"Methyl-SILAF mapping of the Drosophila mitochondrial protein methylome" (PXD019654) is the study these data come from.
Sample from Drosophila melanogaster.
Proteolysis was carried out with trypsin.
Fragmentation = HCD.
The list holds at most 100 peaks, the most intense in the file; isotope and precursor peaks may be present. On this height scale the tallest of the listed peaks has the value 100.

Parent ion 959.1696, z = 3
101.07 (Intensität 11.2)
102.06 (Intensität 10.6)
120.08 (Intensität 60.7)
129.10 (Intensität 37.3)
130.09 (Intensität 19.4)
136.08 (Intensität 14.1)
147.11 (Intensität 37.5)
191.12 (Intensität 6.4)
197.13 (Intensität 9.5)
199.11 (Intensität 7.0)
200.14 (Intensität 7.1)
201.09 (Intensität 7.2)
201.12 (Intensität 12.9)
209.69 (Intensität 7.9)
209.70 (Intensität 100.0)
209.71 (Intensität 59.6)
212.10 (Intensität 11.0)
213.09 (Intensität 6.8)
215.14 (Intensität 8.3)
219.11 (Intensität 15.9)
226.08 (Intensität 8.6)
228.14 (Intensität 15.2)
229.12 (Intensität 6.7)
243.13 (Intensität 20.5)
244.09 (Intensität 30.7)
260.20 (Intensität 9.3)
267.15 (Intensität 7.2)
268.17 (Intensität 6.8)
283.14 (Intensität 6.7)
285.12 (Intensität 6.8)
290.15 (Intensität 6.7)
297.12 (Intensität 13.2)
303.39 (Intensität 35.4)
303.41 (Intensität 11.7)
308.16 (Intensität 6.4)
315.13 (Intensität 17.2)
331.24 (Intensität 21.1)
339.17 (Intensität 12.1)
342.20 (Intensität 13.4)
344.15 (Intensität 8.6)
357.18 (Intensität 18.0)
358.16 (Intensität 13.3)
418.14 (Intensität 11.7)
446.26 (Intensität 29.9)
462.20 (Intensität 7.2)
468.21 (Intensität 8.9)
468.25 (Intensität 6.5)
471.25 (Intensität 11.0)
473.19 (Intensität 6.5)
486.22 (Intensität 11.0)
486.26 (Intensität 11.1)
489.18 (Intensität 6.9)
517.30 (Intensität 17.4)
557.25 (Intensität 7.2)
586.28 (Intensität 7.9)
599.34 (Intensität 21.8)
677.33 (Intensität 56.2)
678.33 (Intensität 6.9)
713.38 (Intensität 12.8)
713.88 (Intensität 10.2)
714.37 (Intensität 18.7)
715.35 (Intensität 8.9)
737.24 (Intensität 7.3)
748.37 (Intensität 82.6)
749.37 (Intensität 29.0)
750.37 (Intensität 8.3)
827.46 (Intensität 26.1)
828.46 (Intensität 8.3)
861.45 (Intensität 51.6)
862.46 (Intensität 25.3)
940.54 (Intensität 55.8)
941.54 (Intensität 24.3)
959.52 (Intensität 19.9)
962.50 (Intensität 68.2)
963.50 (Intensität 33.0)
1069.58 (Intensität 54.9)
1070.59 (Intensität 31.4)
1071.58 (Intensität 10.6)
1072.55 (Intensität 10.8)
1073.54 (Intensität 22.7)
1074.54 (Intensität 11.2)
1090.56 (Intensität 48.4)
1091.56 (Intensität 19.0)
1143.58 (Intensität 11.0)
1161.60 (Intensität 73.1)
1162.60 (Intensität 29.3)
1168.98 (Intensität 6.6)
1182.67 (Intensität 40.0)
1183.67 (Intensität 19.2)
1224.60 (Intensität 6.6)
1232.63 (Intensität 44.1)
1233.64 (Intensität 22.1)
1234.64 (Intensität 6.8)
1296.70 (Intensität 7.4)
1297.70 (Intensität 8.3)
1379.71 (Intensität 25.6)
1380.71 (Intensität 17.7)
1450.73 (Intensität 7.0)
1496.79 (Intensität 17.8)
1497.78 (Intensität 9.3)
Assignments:
101.07 imm. Q
102.06 imm. E
120.08 imm. F
129.10 y1-H2O
130.09 y1-NH3
147.11 y1
191.12 int. AF-CO
197.13 int. TL-H2O
200.14 int. IN-CO
201.09 int. EA
201.12 int. DI-CO
215.14 int. TL
219.11 int. AF
226.08 int. NE-H2O
228.14 int. IN
229.12 int. DI
243.13 int. LE
244.09 int. NE
260.20 y2
290.15 int. AFA
297.12 int. NEA-H2O
315.13 int. NEA
331.24 y3
339.17 y6²⁺
342.20 int. IDL
344.15 int. DID
357.18 int. EIN
358.16 int. LED
418.14 int. AC[Carbamidomethyl]AD
446.26 y4
462.20 int. NEAF
468.25 b4-H2O
471.25 int. LEDI
473.19 int. EDID
486.22 int. EINE
486.26 b4
517.30 y5
599.34 b5
677.33 y6
678.33 y6 M+1
713.38 b12²⁺
713.88 b12²⁺ M+1
714.37 b6
748.37 y7
749.37 y7 M+1
827.46 b7
828.46 b7 M+1
861.45 y8
862.46 y8 M+1
940.54 b8
941.54 b8 M+1
962.50 y9
963.50 y9 M+1
1069.58 b9
1070.59 b9 M+1
1071.58 b9 M+2
1072.55 y10-H2O
1073.54 y10-NH3
1074.54 y10-NH3 M+1
1090.56 y10
1091.56 y10 M+1
1143.58 y11-H2O
1161.60 y11
1162.60 y11 M+1
1182.67 b10
1183.67 b10 M+1
1232.63 y12
1233.64 y12 M+1
1234.64 y12 M+2
1296.70 b11
1297.70 b11 M+1
1379.71 y13
1380.71 y13 M+1
1496.79 b13
1497.78 b13 M+1
ID: KLEDIDLIEINEAFAAQTLAC[Carbamidomethyl]ADALK
Confidence: 99%
Mods: carbamidomethylation on C21 | Chemical formula: C126H207N31O43S | Theoretical neutral mass: 2874.4685 Da | Precursor error: +6.4 ppm | Protein: HL08109p (Acaa, Q9VL70)